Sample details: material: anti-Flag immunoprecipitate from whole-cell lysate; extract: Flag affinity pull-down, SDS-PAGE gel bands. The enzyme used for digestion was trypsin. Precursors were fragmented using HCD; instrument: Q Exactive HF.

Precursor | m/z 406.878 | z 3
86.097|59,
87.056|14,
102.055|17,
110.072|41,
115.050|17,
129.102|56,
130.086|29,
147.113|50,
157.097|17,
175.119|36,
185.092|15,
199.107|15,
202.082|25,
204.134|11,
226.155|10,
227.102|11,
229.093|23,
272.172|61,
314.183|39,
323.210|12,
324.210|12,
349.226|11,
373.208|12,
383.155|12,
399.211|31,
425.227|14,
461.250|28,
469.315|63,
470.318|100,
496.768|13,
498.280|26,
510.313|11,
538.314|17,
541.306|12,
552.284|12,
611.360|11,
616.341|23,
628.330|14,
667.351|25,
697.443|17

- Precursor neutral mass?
  Computed: 1217.612 Da. Method: (m/z − 1.00728) × 3.

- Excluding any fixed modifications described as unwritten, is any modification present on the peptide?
  None to report.

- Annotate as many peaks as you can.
  102.055 = imm E | 110.072 = imm H | 175.119 = y1 | 199.107 = a2 | 227.102 = b2 | 272.172 = y2 | 461.250 = y8^2+ | 496.768 = y9^2+ | 552.284 = y10-H2O^2+ | 616.341 = y5

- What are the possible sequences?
  * PEAPAHSEKPR (prob. 98%)

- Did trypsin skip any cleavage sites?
  No missed cleavages.

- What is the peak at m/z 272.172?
  The peak at m/z 272.172 comes from y2, that is, the last 2 residues (PR), charge 1+.

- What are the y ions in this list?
  y1, y2, y5, y8 and y9.